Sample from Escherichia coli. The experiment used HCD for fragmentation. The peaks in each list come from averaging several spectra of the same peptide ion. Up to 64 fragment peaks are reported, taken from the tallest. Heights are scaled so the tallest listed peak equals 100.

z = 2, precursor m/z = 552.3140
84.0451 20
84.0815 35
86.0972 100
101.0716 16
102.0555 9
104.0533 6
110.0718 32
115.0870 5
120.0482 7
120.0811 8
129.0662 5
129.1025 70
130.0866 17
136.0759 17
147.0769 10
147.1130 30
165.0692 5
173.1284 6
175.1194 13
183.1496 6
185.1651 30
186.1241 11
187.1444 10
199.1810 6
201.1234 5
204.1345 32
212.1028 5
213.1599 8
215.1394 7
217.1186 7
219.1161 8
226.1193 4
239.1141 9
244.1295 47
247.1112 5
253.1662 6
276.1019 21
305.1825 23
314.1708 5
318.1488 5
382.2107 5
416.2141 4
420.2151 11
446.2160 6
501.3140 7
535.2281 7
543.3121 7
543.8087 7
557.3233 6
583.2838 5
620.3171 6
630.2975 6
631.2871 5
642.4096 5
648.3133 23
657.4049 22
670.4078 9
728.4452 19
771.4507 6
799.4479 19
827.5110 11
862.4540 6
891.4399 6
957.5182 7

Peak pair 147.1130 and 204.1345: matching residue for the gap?
Delta = 57.0215; match: glycine (G) (residue mass 57.0215).

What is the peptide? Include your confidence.
1) LRTWIETGK (confidence 99%)

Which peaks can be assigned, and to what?
imm. L/I (86.0972), y1-H2O (129.1025), imm. K-NH3 (84.0815), y2 (204.1345), y1 (147.1130), y3 (305.1825), imm. E-H2O (84.0451), b6 (799.4479), y1-NH3 (130.0866), y2-H2O (186.1241), b5 (670.4078), imm. E (102.0555), precursor-H2O++ 13C (543.8087), precursor-H2O++ (543.3121), b8 (957.5182), b2-NH3 (253.1662), b4 (557.3233), a6 (771.4507), a5 (642.4096), y4-H2O (416.2141)